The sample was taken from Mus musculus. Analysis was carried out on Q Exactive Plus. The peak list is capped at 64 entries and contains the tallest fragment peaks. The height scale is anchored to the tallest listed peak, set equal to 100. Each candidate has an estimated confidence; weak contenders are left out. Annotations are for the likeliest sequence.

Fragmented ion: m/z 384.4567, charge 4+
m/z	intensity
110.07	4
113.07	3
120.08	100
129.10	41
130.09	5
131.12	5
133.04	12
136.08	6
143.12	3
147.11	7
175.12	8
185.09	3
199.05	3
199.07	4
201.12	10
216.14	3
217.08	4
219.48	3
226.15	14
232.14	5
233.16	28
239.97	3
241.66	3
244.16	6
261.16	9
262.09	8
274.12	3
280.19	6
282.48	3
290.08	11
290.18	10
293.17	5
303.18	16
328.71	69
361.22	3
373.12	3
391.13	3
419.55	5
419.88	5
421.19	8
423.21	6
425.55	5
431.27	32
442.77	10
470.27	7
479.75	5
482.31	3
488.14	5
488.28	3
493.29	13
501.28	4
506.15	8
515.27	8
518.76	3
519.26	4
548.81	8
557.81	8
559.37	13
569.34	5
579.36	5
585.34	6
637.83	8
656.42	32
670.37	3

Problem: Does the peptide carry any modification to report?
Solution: Yes. On the peptide: carbamidomethylation on C3.

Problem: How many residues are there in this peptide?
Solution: 13 residues long.

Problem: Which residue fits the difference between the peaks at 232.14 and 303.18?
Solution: Gap: 71.04 | Match: alanine (A) | Residue mass: 71.04

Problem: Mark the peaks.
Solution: 175.12 (y1 +R), 232.14 (y2 +G), 303.18 (y3 +A), 431.27 (y4 +K), 216.14 (y4^2+), 559.37 (y5 +K), 280.19 (y5^2+), 656.42 (y6 +P), 328.71 (y6^2+), 219.48 (y6^3+), 442.77 (y8^2+ +DI), 493.29 (y9^2+ +T), 557.81 (y10^2+ +E), 637.83 (y11^2+ +C(+57.02)), 425.55 (y11^3+), 261.16 (b2 +FL), 421.19 (b3 +C(+57.02)), 548.81 (y10-H2O^2+), 233.16 (a2), 199.07 (int(TD-H2O)), 217.08 (int(TD)), 226.15 (int(PK)), 262.09 (int(C(+57.02)E-CO)), 274.12 (int(LC(+57.02))), 290.08 (int(C(+57.02)E)), 373.12 (int(C(+57.02)ET-H2O)), 391.13 (int(C(+57.02)ET)), 482.31 (int(PKKAG)), 506.15 (int(C(+57.02)ETD)), 120.08 (immonium F), 133.04 (immonium C(cam))

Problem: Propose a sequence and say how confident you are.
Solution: FLC(+57.02)ETDIPKKAGR
Assignment confidence: 99%

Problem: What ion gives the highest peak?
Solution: That peak, m/z 120.08, is immonium F: the immonium ion of phenylalanine.